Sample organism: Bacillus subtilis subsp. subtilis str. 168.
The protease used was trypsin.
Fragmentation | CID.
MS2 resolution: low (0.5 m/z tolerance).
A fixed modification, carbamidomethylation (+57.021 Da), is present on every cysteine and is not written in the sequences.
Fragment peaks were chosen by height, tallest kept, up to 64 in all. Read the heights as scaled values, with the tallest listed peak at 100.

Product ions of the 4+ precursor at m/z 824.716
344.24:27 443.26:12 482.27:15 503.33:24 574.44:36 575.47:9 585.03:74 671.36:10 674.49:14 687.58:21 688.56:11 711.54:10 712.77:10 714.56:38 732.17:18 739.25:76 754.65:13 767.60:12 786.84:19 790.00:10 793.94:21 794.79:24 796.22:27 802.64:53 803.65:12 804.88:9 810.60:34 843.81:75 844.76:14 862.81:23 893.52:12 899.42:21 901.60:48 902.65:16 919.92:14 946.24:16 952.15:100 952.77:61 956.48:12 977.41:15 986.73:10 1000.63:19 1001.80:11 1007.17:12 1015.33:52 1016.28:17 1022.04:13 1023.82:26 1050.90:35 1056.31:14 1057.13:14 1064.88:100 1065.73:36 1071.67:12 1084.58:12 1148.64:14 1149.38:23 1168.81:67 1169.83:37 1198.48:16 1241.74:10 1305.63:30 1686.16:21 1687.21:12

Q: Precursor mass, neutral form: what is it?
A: 3294.835 Da. Working: subtract the proton mass 1.00728 from the m/z, then multiply by 4.

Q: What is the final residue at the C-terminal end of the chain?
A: K = lysine.

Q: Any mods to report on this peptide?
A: None.

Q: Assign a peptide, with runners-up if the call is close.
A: DIDVPFKPSRVILQDFTGVPAVVDLASLRK
Confidence: firm, 99%

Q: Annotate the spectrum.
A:
b3: 344.24
b4: 443.26
y4: 503.33
y5: 574.44
y5 13C: 575.47
y11²⁺: 585.03
y6: 687.58
y6 13C: 688.56
y20³⁺: 714.56
y15²⁺: 786.84
y7: 802.64
y7 13C: 803.65
b15²⁺: 862.81
y8: 901.60
y8 13C: 902.65
y25³⁺: 919.92
y26³⁺: 952.15
b17²⁺: 986.73
y9: 1000.63
y9 13C: 1001.80
b18²⁺: 1015.33
y19²⁺: 1022.04
b29³⁺: 1050.90
b19²⁺: 1064.88
b21²⁺: 1148.64
y21²⁺: 1149.38
y11: 1168.81
y11 13C: 1169.83
b22²⁺: 1198.48
y24²⁺ or b24²⁺: 1305.63

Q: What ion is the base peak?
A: m/z: 952.15 | Ion: y26³⁺ | Description: the last 26 residues (PFKPSRVILQDFTGVPAVVDLASLRK), charge 3+

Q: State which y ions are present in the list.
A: y4, y5, y6, y7, y8, y9, y11, y15, y19, y20, y21, y25 and y26.

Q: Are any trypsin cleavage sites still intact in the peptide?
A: The missed-cleavage count is 2, with no cut after R10 and R29.